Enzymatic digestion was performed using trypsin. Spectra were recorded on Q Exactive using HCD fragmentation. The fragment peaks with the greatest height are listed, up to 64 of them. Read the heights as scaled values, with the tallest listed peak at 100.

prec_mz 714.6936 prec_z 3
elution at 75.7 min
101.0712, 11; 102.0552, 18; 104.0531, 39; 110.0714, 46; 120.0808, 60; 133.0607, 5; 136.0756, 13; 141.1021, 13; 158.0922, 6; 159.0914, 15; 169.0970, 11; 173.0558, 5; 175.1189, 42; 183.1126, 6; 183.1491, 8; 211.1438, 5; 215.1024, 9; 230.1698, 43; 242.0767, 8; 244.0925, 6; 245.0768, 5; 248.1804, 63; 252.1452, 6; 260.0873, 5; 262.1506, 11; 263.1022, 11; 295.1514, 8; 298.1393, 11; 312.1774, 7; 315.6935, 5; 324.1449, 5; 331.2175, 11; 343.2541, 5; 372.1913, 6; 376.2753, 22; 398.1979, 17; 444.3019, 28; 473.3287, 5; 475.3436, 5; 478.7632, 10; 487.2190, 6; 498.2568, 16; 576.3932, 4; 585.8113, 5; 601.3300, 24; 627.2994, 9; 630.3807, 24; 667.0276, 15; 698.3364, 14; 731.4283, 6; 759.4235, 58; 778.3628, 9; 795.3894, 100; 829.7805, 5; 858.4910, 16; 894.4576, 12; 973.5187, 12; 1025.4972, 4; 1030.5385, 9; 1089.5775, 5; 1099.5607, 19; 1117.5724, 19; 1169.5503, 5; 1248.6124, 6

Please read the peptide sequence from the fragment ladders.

Taking the precursor at m/z 714.6936 with its charge of 3+, we get a neutral mass of 2141.059 Da.

y-ion ladder, read starting at the C-terminus, from H2O plus a proton (19.018):
y1 175.1189: +156.1011 = R
y2 312.1774: +137.0585 = H
y3 498.2568: +186.0794 = W
y4 627.2994: +129.0426 = E
y5 698.3364: +71.0370 = A
y6 795.3894: +97.0530 = P
y7 894.4576: +99.0682 = V
y8 1025.4972: +131.0396 = M
y10 1169.5503: +144.0531 = a gap consistent with G + S
Gap between the last y ion and the whole peptide (MH+): 972.52 = a gap, not read here

b series, N-terminal end first, starting from the mass of a proton (1.007):
b1 331.2175: +330.2102 = T with the terminal +229.16
b2 444.3019: +113.0844 = L/I
b3 630.3807: +186.0788 = W
b4 759.4235: +129.0428 = E
b5 858.4910: +99.0675 = V
b6 973.5187: +115.0277 = D
b7 1030.5385: +57.0198 = G
b8 1117.5724: +87.0339 = S
b9 1248.6124: +131.0400 = M

Result: (tmt)-TLWEVDGSMVPAEWHR, 2141.057 Da (calculated). The mass differences alone cannot distinguish L from I.

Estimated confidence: secure, 99%
Explained peaks:
  175.1189 y(1)+
  312.1774 y(2)+
  498.2568 y(3)+
  627.2994 y(4)+
  698.3364 y(5)+
  795.3894 y(6)+
  398.1979 y(6)++
  894.4576 y(7)+
  1025.4972 y(8)+
  1169.5503 y(10)+
  331.2175 b(1)+
  444.3019 b(2)+
  630.3807 b(3)+
  759.4235 b(4)+
  858.4910 b(5)+
  973.5187 b(6)+
  1030.5385 b(7)+
  1117.5724 b(8)+
  1248.6124 b(9)+
  158.0922 y(1)-NH3+
  295.1514 y(2)-NH3+
  778.3628 y(6)-NH3+
  1099.5607 b(8)-H2O+
  731.4283 a(4)+
  1089.5775 a(8)+
  141.1021 internal PA-CO
  169.0970 internal PA
  173.0558 internal DG
  215.1024 internal VD
  242.0767 internal DGS-H2O
  260.0873 internal DGS
  298.1393 internal PAE
  324.1449 internal WH
  102.0552 imm. E
  104.0531 imm. M
  110.0714 imm. H
  159.0914 imm. W
  230.1698 whole tag